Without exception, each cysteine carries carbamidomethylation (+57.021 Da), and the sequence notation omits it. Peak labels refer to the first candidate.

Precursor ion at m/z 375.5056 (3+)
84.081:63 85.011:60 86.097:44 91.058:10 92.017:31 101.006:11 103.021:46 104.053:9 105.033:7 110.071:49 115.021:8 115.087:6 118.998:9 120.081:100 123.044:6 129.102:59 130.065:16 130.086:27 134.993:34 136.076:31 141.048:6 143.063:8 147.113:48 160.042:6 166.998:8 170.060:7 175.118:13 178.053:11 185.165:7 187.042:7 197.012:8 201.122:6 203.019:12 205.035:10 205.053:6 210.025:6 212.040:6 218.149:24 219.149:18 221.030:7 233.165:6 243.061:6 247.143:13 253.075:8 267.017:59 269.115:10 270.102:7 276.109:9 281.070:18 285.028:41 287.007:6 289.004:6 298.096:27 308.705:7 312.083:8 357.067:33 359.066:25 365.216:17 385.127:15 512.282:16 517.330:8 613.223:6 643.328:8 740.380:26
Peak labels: 147.11 is y1; 218.15 is y2; 365.22 is y3; 512.28 is y4; 643.33 is y5; 740.38 is y6; 385.13 is b3; 613.22 is b5; 129.10 is y1-H2O; 130.09 is y1-NH3; 201.12 is y2-NH3; 84.08 is immonium K-NH3; 104.05 is immonium M; 110.07 is immonium H; 120.08 is immonium F
Proposed sequence: SCHPMFFAK
Assignment confidence: 0.99
Close rivals: none
Modified residues: only the fixed ones
Chemical formula: C51H73N13O12S2
Calculated monoisotopic mass: 1123.4943 Da
Bonds covered: 6 of 8
Protein match: Uncharacterized protein At3g49140 (At3g49140, Q0WMN5)
Location: 274-282
Protein's organism: Arabidopsis thaliana
Measured neutral mass: 1123.495 Da

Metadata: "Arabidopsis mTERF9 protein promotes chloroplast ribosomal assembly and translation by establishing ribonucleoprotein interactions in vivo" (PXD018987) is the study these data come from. The sample derives from Arabidopsis thaliana. Measurements were performed with Q Exactive as the instrument.